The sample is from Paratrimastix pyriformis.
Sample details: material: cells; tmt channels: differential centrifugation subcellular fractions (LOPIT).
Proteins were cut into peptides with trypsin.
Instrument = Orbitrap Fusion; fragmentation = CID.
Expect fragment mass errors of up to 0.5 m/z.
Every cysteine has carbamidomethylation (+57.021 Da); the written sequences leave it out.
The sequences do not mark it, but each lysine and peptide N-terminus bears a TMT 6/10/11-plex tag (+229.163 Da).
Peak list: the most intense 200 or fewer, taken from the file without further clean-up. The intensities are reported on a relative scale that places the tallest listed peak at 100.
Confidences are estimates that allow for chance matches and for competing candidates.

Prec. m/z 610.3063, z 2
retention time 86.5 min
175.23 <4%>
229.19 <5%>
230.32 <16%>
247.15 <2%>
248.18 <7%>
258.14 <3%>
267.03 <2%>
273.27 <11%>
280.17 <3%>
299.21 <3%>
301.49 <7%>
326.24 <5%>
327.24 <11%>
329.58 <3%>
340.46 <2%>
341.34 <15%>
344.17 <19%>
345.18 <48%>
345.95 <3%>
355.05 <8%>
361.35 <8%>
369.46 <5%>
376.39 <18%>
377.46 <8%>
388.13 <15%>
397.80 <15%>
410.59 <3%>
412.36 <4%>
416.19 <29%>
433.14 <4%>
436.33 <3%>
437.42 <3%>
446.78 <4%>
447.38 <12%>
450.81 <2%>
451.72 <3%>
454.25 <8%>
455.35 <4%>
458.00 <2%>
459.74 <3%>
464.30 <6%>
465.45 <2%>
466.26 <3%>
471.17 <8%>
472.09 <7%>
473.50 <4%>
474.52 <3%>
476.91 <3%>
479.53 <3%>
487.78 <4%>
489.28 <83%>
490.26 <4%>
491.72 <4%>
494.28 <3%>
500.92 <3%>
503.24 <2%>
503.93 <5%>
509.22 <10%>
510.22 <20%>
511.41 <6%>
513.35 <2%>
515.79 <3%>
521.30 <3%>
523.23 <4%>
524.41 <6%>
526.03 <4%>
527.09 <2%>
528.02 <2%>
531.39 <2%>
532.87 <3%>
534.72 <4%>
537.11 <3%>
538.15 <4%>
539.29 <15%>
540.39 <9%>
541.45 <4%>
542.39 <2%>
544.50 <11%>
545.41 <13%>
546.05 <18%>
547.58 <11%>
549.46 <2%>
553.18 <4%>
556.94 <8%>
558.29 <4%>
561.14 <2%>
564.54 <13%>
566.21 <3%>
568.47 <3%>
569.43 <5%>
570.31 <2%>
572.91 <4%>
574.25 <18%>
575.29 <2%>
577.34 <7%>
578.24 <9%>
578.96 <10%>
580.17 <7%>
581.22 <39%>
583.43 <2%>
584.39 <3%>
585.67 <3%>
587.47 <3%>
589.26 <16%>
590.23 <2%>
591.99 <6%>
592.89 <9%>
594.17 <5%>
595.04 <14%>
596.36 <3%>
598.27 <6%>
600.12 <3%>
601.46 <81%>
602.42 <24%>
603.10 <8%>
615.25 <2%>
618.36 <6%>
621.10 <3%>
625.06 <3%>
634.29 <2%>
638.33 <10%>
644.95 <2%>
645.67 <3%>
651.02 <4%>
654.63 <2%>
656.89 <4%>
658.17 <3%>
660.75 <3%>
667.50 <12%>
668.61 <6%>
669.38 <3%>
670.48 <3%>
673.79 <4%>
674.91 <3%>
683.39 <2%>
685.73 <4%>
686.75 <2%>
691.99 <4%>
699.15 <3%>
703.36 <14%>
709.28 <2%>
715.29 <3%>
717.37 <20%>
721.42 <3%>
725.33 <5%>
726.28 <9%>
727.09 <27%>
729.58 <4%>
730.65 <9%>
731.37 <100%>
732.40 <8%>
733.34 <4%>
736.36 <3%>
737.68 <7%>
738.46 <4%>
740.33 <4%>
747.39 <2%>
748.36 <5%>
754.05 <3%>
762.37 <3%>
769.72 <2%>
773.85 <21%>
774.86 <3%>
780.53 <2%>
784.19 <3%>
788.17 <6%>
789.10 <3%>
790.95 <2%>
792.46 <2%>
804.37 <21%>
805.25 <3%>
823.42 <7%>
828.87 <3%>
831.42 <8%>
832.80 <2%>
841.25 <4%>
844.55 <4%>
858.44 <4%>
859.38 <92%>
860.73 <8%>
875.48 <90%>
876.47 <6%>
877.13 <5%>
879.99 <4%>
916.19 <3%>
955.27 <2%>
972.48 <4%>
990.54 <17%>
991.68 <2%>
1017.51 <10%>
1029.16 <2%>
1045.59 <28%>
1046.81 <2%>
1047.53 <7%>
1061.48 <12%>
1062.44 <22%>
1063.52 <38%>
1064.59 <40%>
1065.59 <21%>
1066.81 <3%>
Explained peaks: y1 175.23, y2-NH3 344.17, b1 345.18, y2 361.35, b2 416.19, y3 489.28, y3 13C 490.26, a3 574.25, prec-H2O 2+ 601.46, y4 618.36, a4 703.36, b4 731.37, b4 13C 732.40, y5 804.37, y5 13C 805.25, b5 859.38, y6 875.48, y6 13C 876.47, a6 1017.51, b6 1045.59
Call: DAWEQWR
Posterior probability: 99%
Mods: only the fixed ones
Error: -0.3 ppm
Bonds covered: 6 of 6
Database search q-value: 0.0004
Protein's organism: Paratrimastix pyriformis